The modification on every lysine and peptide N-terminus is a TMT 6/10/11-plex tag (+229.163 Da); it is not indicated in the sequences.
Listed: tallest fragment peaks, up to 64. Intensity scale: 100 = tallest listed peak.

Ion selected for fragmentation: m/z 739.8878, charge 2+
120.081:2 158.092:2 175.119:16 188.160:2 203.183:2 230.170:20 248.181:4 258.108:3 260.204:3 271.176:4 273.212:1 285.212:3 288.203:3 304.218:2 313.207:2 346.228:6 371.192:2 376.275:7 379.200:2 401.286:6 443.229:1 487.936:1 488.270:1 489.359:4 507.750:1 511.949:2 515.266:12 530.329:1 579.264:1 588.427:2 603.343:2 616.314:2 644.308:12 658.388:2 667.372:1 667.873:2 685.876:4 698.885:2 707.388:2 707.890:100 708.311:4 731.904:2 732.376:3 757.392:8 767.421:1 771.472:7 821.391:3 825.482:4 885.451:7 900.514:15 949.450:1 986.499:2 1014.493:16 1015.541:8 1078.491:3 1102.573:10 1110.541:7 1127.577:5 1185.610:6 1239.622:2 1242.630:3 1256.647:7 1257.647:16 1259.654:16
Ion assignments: 175.119 (y1 +R), 288.203 (y2 +I), 401.286 (y3 +I), 530.329 (y4 +E), 658.388 (y5 +Q), 771.472 (y6 +L), 900.514 (y7 +E), 1015.541 (y8 +D), 1102.573 (y9 +S), 579.264 (b3 +M[+15.9949]SD), 708.311 (b4 +E), 821.391 (b5 +L), 949.450 (b6 +Q), 1078.491 (b7 +E), 158.092 (y1-NH3), 271.176 (y2-NH3), 515.266 (b3-CH4SO), 644.308 (b4-CH4SO), 757.392 (b5-CH4SO), 885.451 (b6-CH4SO), 1014.493 (b7-CH4SO), 1127.577 (b8-CH4SO), 707.890 (p-CH4SO²⁺), 371.192 (ELQ internal), 230.170 (cleaved tag)
Top candidate: M[+15.9949]SDELQEIIR, probability 0.99
PTMs: oxidation on M1
Elemental formula: C59[13C]4H108N15[15N]O22S
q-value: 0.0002
Protein: Vinculin (Vinc, O46037)
Protein positions: 236-245
Organism: Drosophila melanogaster
Observed mass: 1477.761 Da

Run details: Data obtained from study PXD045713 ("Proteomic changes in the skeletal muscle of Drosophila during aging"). Species: Drosophila melanogaster. Sample conditions: run type: fraction series; strain: w1118; material: thorax (skeletal muscle), male; mixed conditions: age 1 week and 8 weeks; fraction: 10. Proteins were cut into peptides with trypsin. Instrument = Orbitrap Fusion; fragmentation = HCD.